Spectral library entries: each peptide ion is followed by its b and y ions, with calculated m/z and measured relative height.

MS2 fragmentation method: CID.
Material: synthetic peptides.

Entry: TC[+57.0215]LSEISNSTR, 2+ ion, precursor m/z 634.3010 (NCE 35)
262.086   32.0 b2 | 276.167   6.6 y2 | 363.199   13.0 y3 | 375.170   26.4 b3 |
447.220   0.2 y8^2 | 462.202   11.3 b4 | 477.242   26.8 y4 | 503.762   1.5 y9^2 |
564.274   93.6 y5 | 583.777   8.0 y10^2 | 591.244   17.8 b5 | 677.358   56.1 y6 |
704.328   30.8 b6 | 791.360   9.9 b7 | 806.400   33.7 y7 | 893.432   100.0 y8 |
905.403   4.6 b8 | 992.435   6.5 b9 | 1006.516   92.8 y9 | 1093.483   2.6 b10 |
1166.547   0.3 y10

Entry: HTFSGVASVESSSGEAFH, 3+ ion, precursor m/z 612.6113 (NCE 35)
237.111   1.4 b4^2 | 239.114   3.6 b2 | 303.145   10.8 y2 | 315.156   1.2 b6^2 |
324.143   1.1 y6^2 | 350.674   4.2 b7^2 | 374.182   27.7 y3 | 386.182   5.2 b3 |
394.190   6.7 b8^2 | 411.175   12.8 y8^2 | 443.725   25.5 b9^2 | 473.214   1.6 b4 |
475.696   12.0 y9^2 | 503.225   22.5 y4 | 508.246   65.2 b10^2 | 525.230   11.6 y10^2 |
530.236   6.8 b5 | 551.762   37.8 b11^2 | 560.246   100.0 y5 | 568.746   28.2 y11^2 |
595.278   66.8 b12^2 | 629.304   61.9 b6 | 638.794   40.8 b13^2 | 647.278   44.2 y6 |
653.799   6.6 y13^2 | 667.305   13.2 b14^2 | 682.310   8.7 y14^2 | 700.341   17.9 b7 |
725.826   10.8 y15^2 | 731.826   71.5 b15^2 | 734.310   45.4 y7 | 767.344   40.0 b16^2 |
787.373   18.1 b8 | 799.360   3.2 y16^2 | 821.342   40.3 y8 | 840.879   48.0 b17^2 |
849.884   9.0 y17^2 | 886.442   12.8 b9 | 950.385   30.2 y9 | 1015.484   6.0 b10 |
1049.453   1.3 y10 | 1102.516   1.3 b11 | 1189.548   0.4 b12 | 1207.523   0.4 y12 |
1276.580   0.2 b13

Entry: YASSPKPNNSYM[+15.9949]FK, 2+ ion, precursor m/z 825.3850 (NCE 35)
235.108   2.2 b2 | 294.181   7.3 y2 | 322.140   2.3 b3 | 366.190   0.4 b7^2 |
409.172   2.0 b4 | 423.211   0.8 b8^2 | 441.217   7.8 y3 | 460.203   0.3 y7^2 |
480.233   0.6 b9^2 | 506.225   1.9 b5 | 508.729   3.4 y8^2 | 523.749   1.5 b10^2 |
572.776   6.6 y9^2 | 604.280   7.0 y4 | 605.280   2.2 b11^2 | 621.303   33.8 y10^2 |
634.320   10.6 b6 | 664.819   18.5 y11^2 | 678.798   4.6 b12^2 | 691.312   7.5 y5 |
708.335   22.6 y12^2 | 731.372   1.1 b7 | 743.853   8.1 y13^2 | 805.355   5.0 y6 |
845.415   2.7 b8 | 919.398   2.2 y7 | 959.458   5.8 b9 | 1016.451   100.0 y8 |
1046.490   7.5 b10 | 1144.546   5.3 y9 | 1209.553   15.0 b11 | 1241.598   37.4 y10 |
1328.630   3.1 y11 | 1356.589   12.4 b12 | 1415.662   4.8 y12 | 1486.699   0.9 y13 |
1503.657   6.4 b13